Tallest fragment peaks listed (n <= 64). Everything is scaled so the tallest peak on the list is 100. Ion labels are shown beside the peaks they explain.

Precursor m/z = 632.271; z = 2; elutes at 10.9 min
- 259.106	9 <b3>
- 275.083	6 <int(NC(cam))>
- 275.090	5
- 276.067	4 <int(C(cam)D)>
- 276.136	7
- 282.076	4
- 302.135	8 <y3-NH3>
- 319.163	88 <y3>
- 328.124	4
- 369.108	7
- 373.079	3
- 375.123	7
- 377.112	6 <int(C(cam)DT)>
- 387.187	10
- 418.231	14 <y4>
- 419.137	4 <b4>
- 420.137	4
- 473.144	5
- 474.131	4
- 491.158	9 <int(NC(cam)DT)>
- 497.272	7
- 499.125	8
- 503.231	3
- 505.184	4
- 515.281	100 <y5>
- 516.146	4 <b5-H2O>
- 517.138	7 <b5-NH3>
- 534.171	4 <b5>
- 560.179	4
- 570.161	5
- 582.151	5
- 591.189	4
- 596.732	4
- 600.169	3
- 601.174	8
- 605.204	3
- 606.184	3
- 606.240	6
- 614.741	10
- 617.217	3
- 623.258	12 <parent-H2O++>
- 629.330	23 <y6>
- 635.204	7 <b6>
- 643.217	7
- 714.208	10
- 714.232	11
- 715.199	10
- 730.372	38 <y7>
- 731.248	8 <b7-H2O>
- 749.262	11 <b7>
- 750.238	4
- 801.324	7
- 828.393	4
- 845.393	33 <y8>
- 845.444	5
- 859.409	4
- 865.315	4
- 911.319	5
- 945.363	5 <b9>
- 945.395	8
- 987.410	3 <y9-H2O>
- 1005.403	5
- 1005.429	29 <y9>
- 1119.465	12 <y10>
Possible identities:
1) GSNC(cam)DTNPVN(deam)GK	0.85
PTMs: carbamidomethylation on C4 and deamidation on N10; Calculated monoisotopic mass: 1262.5197 Da; Matched intensity: 67%; Backbone bonds with an ion: 8 of 11; Neutral mass: 1262.527 Da

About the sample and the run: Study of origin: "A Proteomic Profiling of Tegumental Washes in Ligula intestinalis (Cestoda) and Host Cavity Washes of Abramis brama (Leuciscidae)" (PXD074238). Sample details: extract: PBS wash with protease inhibitors. Proteins were subjected to digestion with trypsin. Acquisition instrument: timsTOF Pro.